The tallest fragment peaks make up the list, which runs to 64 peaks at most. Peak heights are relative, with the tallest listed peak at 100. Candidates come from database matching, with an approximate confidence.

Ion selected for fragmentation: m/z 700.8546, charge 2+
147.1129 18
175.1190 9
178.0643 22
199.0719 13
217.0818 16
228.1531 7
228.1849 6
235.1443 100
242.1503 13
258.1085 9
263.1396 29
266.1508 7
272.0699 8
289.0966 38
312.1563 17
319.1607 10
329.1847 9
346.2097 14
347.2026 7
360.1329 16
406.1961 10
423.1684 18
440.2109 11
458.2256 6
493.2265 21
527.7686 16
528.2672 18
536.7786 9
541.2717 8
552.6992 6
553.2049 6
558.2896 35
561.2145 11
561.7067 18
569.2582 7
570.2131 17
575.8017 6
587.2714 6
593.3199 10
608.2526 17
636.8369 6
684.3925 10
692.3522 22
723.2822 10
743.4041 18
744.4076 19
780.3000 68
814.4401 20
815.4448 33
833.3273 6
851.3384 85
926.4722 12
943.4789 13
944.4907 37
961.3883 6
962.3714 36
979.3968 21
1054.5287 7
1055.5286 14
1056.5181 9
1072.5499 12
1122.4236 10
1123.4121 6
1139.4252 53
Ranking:
- ESLQEAGKPDAQK (near certain, 99%)
PTMs: none | Calculated monoisotopic mass: 1399.6943 Da | Mass error: +0.2 ppm | Explained intensity: 22% | Backbone bonds with an ion: 7 of 12 | Neutral mass: 1399.695 Da
Marked peaks: 147.11 is y1+ | 199.07 is b2-H2O+ | 217.08 is b2+ | 258.11 is EAG internal | 312.16 is b3-H2O+ | 329.18 is y3-NH3+ | 346.21 is y3+ | 440.21 is b4-H2O+ | 458.23 is b4+ | 527.77 is y10-NH3++ | 528.27 is y10-NH3++ isotope | 558.29 is y5+ | 569.26 is b5-H2O+ | 587.27 is b5+ | 743.40 is y7+ | 814.44 is y8+ | 943.48 is y9+ | 1054.53 is y10-NH3+
Likely co-fragmented peptide: YVC[Carbamidomethyl]QAGDDSSGDK (2+), giving 263.14 is b2+ | 319.16 is y3+ | 406.20 is y4+ | 423.17 is b3+ | 493.23 is y5+ | 608.25 is y6+ | 723.28 is y7+ | 780.30 is y8+ | 851.34 is y9+ | 979.40 is y10+ | 1139.43 is y11+

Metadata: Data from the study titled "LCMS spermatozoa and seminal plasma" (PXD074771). The sample was obtained from Equus caballus. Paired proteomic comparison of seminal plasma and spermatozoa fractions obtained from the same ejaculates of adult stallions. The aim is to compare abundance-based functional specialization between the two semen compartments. Digestion: trypsin. Spectra from Q Exactive HF, fragmentation method HCD.